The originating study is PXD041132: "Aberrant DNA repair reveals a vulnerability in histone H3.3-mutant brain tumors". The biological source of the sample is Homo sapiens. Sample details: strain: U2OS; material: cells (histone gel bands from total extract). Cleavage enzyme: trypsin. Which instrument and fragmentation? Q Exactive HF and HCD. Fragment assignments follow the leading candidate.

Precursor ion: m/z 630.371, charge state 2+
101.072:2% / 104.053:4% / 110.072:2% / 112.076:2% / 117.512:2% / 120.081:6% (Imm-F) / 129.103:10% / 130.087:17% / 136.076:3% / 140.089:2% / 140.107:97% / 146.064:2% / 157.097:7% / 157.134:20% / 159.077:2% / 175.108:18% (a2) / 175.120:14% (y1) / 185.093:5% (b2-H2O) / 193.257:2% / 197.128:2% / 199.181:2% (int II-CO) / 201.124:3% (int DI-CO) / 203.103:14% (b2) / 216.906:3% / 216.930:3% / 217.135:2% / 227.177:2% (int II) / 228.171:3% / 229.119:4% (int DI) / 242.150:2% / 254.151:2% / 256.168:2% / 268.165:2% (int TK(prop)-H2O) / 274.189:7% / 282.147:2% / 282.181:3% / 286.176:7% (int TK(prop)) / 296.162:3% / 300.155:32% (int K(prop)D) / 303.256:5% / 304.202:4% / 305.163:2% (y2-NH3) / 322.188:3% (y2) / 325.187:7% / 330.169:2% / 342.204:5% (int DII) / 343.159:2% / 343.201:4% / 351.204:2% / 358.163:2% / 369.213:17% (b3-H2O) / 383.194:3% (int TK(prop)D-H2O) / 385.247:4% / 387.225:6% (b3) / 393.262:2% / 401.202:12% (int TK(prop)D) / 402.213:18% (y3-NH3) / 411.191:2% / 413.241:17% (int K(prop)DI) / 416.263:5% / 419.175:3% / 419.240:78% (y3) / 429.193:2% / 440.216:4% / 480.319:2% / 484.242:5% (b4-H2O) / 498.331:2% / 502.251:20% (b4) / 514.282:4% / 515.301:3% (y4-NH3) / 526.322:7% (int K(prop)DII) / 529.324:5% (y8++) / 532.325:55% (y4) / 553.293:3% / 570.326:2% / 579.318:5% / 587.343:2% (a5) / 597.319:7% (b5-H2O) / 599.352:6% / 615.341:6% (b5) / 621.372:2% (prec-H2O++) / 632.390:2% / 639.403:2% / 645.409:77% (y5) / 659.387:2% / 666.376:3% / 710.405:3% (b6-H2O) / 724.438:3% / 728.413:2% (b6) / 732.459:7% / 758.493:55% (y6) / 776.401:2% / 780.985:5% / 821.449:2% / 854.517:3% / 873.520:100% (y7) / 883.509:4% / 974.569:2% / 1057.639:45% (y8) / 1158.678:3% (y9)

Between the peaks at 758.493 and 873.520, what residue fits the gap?
They sit 115.027 apart, and that matches aspartate (D) (residue mass 115.027).

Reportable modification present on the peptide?
Yes, the peptide is modified: propionylation on K3.

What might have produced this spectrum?
TTK(prop)DIILPFR
Certainty: fairly high

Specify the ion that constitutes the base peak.
Peak m/z 873.520 -> y7: the last 7 residues (DIILPFR), charge 1+.

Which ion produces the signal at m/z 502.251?
Assignment for m/z 502.251: b4, i.e. the first 4 residues (TTKD), charge 1+.

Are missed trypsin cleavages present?
Missed sites: 0.